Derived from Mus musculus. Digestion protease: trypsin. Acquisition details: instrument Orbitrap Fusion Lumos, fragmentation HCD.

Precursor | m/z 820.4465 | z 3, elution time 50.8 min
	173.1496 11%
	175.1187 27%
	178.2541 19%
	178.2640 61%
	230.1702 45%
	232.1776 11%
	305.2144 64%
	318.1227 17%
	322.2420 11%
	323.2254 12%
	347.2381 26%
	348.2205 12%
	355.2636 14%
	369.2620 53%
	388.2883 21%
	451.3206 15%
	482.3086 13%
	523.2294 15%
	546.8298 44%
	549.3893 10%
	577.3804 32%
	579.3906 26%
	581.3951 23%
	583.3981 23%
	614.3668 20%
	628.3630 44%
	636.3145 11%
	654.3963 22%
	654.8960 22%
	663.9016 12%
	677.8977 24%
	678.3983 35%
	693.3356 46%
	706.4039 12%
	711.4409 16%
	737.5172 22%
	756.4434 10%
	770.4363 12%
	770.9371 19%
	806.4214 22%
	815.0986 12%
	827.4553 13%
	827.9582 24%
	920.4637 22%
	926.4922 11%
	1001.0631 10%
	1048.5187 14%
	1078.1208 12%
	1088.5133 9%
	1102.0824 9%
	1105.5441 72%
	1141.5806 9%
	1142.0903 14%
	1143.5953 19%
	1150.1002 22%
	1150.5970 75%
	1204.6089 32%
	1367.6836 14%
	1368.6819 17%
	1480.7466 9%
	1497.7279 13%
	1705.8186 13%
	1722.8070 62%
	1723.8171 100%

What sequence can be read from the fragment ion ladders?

A neutral mass of 2458.318 Da follows from the precursor at m/z 820.4465 with charge 3+.

Here is the y series, read from the C-terminus and starting from water plus a proton (19.018):
y1 175.1187: +156.1009 = R
y ion 523.2294: +348.1107 = unidentified residues
y ion 636.3145: +113.0851 = L/I
y ion 693.3356: +57.0211 = G
y ion 806.4214: +113.0858 = L/I
y ion 920.4637: +114.0423 = N
y ion 1048.5187: +128.0550 = Q
y ion 1105.5441: +57.0254 = G
y ion 1204.6089: +99.0648 = V
y ion 1367.6836: +163.0747 = Y
y ion 1722.8070: +355.1234 = unidentified residues
Last y ion to MH+: 736.52 = K(+304.21) with the terminal +304.21

What the steps support is (tmtpro)-K(tmtpro){355.1234}YVGQNLGL{348.1107}R; they leave the rest open. Read L as L or I.

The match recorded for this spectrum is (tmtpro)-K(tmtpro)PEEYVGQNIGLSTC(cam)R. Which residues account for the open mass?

355.1234 Da is PEE, whose residues add up to 355.138.
348.1107 Da is STC(cam), whose residues add up to 348.110.
The peptide's calculated mass is 2458.314 Da.

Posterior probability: 0.99
Interpreted peaks: 175.1187 is y1 | 305.2144 is intact tag | 318.1227 is y2-NH3 | 369.2620 is b1^2+ | 482.3086 is b3^2+ | 523.2294 is y4 | 546.8298 is b4^2+ | 628.3630 is b5^2+ | 636.3145 is y5 | 677.8977 is b6^2+ | 678.3983 is b6^2+ 13C | 693.3356 is y6 | 706.4039 is b7^2+ | 737.5172 is b1 | 770.4363 is b8^2+ | 770.9371 is b8^2+ 13C | 806.4214 is y7 | 827.4553 is b9^2+ | 827.9582 is b9^2+ 13C | 920.4637 is y8 | 1048.5187 is y9 | 1088.5133 is y10-NH3 | 1105.5441 is y10 | 1204.6089 is y11 | 1367.6836 is y12 | 1368.6819 is y12 13C | 1722.8070 is y15 | 1723.8171 is y15 13C